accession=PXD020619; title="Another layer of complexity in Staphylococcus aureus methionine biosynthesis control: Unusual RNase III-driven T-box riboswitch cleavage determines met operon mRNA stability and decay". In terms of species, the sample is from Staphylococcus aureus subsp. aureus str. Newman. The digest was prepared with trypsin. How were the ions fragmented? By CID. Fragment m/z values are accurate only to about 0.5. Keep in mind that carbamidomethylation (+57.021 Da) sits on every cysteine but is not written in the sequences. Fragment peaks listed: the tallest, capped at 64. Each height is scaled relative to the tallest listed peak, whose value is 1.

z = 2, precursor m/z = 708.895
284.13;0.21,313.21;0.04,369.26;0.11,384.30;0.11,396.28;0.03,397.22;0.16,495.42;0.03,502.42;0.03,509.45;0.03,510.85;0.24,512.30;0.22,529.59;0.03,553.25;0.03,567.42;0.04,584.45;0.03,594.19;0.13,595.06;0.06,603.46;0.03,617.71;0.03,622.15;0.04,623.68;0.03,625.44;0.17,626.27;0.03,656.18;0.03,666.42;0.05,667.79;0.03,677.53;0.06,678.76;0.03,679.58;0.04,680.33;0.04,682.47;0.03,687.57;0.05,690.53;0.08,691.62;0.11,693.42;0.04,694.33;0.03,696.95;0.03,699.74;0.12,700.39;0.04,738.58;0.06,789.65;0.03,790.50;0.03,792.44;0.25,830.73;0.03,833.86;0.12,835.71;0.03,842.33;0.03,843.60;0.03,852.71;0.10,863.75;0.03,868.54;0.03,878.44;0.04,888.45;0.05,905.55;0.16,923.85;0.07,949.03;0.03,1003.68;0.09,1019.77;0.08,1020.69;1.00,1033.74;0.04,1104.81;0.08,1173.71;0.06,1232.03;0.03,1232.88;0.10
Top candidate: GEPIVVTK[+8.0142]DEGVR[+10.0083]
Reliability: tentative, 40%
Precursor neutral mass: 1415.775 Da
Interpreted peaks: 284.13 b3+ or y2+ | 369.26 a4+ | 397.22 b4+ | 510.85 y9++ | 699.74 prec-H2O++ | 1003.68 y9-NH3+ | 1020.69 y9+ | 1232.88 b12+